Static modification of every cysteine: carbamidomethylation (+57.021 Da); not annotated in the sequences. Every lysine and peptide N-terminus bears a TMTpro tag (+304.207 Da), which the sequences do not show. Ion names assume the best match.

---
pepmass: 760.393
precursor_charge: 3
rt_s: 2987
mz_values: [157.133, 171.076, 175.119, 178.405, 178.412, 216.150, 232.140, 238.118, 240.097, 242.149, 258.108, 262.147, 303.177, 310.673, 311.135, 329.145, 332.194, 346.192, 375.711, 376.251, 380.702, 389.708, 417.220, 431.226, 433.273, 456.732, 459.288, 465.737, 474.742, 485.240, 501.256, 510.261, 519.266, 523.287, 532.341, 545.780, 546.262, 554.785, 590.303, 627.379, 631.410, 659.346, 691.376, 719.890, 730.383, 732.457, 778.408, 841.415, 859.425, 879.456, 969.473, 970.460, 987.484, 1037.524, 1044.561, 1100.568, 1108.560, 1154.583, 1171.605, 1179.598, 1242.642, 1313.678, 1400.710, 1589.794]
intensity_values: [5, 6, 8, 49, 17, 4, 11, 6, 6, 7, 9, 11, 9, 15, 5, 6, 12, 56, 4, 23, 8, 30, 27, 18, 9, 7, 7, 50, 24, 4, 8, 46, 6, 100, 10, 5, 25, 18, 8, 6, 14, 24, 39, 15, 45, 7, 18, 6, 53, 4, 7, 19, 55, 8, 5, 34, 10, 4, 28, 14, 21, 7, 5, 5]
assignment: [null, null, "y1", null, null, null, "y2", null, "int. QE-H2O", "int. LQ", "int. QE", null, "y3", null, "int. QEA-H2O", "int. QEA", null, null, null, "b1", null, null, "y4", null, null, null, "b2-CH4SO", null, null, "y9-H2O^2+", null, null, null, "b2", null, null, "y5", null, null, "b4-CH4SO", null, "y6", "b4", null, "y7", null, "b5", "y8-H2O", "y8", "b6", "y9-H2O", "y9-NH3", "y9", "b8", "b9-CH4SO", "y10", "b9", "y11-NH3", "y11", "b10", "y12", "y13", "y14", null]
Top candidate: AM[Oxidation]PASTSAAALQEALENAGR - 0.99
PTMs: oxidation on M2; Monoisotopic mass: 2278.1548 Da; Matched intensity: 58%; Bonds covered: 18 of 19; From protein: Nuclear pore complex protein Nup155 (NUP155, O75694); Protein positions: 9-28; Taxon: Homo sapiens; Order not shown by the fragments: P3-A4

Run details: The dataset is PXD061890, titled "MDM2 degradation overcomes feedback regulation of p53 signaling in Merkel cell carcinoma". Species of origin: Homo sapiens. The study tests whether degrading MDM2 (KTX-049, KT-253) activates p53 more potently than inhibiting it (DS-3032) in Merkel cell carcinoma. In this dataset, virus-positive MCC cell lines MKL-1 and WaGa were treated in triplicate with DMSO, KTX-049 or DS-3032 for 1 or 24 h. Their proteomes were profiled by TMT multiplexing, with each run being one fraction of a cell-line plex. The proteins were cleaved with trypsin. Fragmentation: HCD; instrument: Orbitrap Fusion Lumos.